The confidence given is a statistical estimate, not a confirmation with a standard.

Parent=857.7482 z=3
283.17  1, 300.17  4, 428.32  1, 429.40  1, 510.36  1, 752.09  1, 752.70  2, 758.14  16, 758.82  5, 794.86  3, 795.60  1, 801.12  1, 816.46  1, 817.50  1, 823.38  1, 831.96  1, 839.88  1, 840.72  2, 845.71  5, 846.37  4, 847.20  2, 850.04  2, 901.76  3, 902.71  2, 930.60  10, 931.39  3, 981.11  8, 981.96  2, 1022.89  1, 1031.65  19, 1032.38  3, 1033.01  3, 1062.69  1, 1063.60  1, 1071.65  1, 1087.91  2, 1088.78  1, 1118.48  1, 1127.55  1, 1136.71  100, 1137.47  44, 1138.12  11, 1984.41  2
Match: NGQPITTGGNYETTYIEGASDKVR
Confidence: 90%
Calculated mass: 2570.2249 Da
Share of listed intensity explained: 59%
Cleavages seen: 6 of 23
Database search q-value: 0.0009
Explained peaks:
283.17  1 <?>, 300.17  4 <b3>, 428.32  1 <?>, 429.40  1 <?>, 510.36  1 <?>, 752.09  1 <?>, 752.70  2 <?>, 758.14  16 <y21^3>, 758.82  5 <?>, 794.86  3 <y22-H2O^3>, 795.60  1 <?>, 801.12  1 <?>, 816.46  1 <?>, 817.50  1 <?>, 823.38  1 <?>, 831.96  1 <?>, 839.88  1 <?>, 840.72  2 <?>, 845.71  5 <?>, 846.37  4 <?>, 847.20  2 <?>, 850.04  2 <?>, 901.76  3 <y16^2>, 902.71  2 <?>, 930.60  10 <y17^2>, 931.39  3 <?>, 981.11  8 <y18^2>, 981.96  2 <?>, 1022.89  1 <?>, 1031.65  19 <y19^2>, 1032.38  3 <?>, 1033.01  3 <?>, 1062.69  1 <?>, 1063.60  1 <?>, 1071.65  1 <?>, 1087.91  2 <y20^2>, 1088.78  1 <?>, 1118.48  1 <?>, 1127.55  1 <?>, 1136.71  100 <y21^2>, 1137.47  44 <?>, 1138.12  11 <?>, 1984.41  2 <?>

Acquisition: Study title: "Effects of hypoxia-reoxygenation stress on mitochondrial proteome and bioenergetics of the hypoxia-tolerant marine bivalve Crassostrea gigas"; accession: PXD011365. The biological source of the sample is Magallana gigas. The sample: material: gill mitochondria; extract: phosphoprotein-enriched mitochondrial proteins. Digestion enzyme: trypsin. Fragment m/z values are accurate only to about 0.5.